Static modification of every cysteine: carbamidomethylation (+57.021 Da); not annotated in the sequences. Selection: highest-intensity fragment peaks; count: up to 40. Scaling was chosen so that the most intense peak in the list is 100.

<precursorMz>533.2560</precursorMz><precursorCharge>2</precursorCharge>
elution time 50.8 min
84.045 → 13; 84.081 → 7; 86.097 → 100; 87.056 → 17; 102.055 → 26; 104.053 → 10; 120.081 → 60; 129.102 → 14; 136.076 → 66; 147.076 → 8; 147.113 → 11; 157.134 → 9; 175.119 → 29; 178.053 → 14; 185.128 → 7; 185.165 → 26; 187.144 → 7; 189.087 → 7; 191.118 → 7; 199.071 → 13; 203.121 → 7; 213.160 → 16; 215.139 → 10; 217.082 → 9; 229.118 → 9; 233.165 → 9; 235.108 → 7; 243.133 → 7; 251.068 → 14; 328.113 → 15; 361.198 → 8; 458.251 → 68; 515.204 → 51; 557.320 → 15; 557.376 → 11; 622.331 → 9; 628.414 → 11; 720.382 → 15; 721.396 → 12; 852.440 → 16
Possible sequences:
* ESEYVPWR (0.99)
Chemical formula: C49H68N12O15
Theoretical neutral mass: 1064.4927 Da
Precursor error: +4.4 ppm
Taxon: Porites lobata
Neutral mass: 1064.497 Da
Residues whose order the peaks leave open: E1-S2
Labelled peaks: 84.045 is immonium E-H2O, 102.055 is a1, 136.076 is immonium Y, 175.119 is y1, 189.087 is a2, 199.071 is b2-H2O, 217.082 is b2, 328.113 is b3-H2O, 361.198 is y2, 458.251 is y3, 557.320 is y4, 720.382 is y5

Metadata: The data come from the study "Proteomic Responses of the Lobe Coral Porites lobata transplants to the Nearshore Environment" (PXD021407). The sample was taken from Porites lobata. The sample: material: coral fragment; extract: host S9 post-mitochondrial protein fraction, tryptic digest. The digest was prepared with trypsin. These are HCD spectra acquired on Q Exactive.